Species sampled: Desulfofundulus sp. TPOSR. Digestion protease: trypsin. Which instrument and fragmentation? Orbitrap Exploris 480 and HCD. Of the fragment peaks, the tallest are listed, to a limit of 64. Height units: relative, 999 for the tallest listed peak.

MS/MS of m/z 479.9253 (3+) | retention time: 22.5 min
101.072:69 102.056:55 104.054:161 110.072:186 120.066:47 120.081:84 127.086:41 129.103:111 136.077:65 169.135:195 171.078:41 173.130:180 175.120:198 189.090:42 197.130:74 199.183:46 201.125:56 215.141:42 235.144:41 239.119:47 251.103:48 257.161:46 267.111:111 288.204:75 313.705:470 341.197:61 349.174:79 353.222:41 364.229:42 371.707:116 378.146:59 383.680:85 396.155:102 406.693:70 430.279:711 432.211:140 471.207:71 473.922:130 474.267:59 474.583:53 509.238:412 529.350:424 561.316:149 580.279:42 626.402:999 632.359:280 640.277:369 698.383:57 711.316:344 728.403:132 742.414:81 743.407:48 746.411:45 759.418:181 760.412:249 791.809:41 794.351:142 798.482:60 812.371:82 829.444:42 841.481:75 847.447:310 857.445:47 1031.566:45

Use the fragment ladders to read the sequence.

Precursor record: m/z 479.9253 | charge 3+ | neutral mass 1436.754 Da.

y series from the C-terminal end, starting value H2O + H+ (19.018):
y1 175.120: +156.102 = R
y? 430.279: +255.159 = a gap that may be R + V (this step gives no order)
y? 529.350: +99.071 = V
y? 626.402: +97.052 = P
y? 798.482: +172.080 = a gap that may be A + T (this step gives no order)
Interval from the last y ion to the full peptide (MH+): 639.28 = a gap, left open

b series, N-terminal end first, starting from the mass of a proton (1.007):
b2 267.111: +266.104 = a gap that may be E + H (this step gives no order)
b3 396.155: +129.044 = E
b4 509.238: +113.083 = L/I
b5 640.277: +131.039 = M
b6 711.316: +71.039 = A
b7 812.371: +101.055 = T

Reading, N- to C-terminus: {266.104}ELMATPV{255.159}R (unresolved stretches are given as masses). L = Leu or Ile.

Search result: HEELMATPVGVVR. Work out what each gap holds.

266.104 Da is HE, whose residues add up to 266.102.
255.159 Da is GVV, whose residues add up to 255.158.
Its calculated mass is 1436.745 Da, and the precursor gives 1436.754.

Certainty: 0.99
Peak annotations:
mz,ion
102.06,immonium E
104.05,immonium M
110.07,immonium H
169.14,int(PV-28)
175.12,y1
197.13,int(PV)
239.12,a2
257.16,y2-17
267.11,b2
313.71,y6(2+)
353.22,int(PVGV)
364.23,y7(2+)
378.15,b3-18
396.16,b3
406.69,b7(2+)
430.28,y4
473.92,parent-18(3+)
509.24,b4
529.35,y5
626.40,y6
640.28,b5
711.32,b6
794.35,b7-18
798.48,y8
812.37,b7